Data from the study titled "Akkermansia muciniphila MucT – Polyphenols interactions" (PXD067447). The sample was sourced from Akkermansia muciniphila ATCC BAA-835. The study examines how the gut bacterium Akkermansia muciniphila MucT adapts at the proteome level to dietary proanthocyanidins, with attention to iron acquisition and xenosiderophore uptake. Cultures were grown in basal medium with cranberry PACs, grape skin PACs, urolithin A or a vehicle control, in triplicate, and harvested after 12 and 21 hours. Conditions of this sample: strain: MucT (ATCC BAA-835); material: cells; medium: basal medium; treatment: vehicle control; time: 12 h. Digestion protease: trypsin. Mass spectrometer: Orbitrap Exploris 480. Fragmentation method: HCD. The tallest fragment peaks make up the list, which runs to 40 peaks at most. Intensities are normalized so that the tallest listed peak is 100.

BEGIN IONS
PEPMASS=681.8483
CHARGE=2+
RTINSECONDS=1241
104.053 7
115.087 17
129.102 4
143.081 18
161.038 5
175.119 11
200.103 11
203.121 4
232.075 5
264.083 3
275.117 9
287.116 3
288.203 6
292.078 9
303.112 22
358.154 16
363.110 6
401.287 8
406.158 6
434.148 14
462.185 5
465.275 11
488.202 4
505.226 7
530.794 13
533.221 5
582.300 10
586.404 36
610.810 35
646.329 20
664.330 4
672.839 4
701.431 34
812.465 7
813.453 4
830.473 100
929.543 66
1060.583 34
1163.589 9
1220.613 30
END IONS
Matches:
  AAGCMVEDGKILR (prob. 0.99)
PTMs: none; Intensity explained: 92%; Cleavages seen: 11 of 12; Protein's organism: Akkermansia muciniphila
Matched peaks: y1 = 175.12, y2 = 288.20, y3 = 401.29, y5 = 586.40, y6 = 701.43, y7 = 830.47, y8 = 929.54, y8^2+ = 465.28, y9 = 1060.58, y9^2+ = 530.79, y10 = 1163.59, y10^2+ = 582.30, y11 = 1220.61, y11^2+ = 610.81, y12^2+ = 646.33, b2 = 143.08, b3 = 200.10, b4 = 303.11, b5 = 434.15, b6 = 533.22, y7-H2O = 812.47, y7-NH3 = 813.45, a2 = 115.09, a4 = 275.12, a5 = 406.16, a6 = 505.23, prec-H2O^2+ = 672.84, internal-GC = 161.04, internal-AGC = 232.08, internal-GCM = 292.08, immonium M = 104.05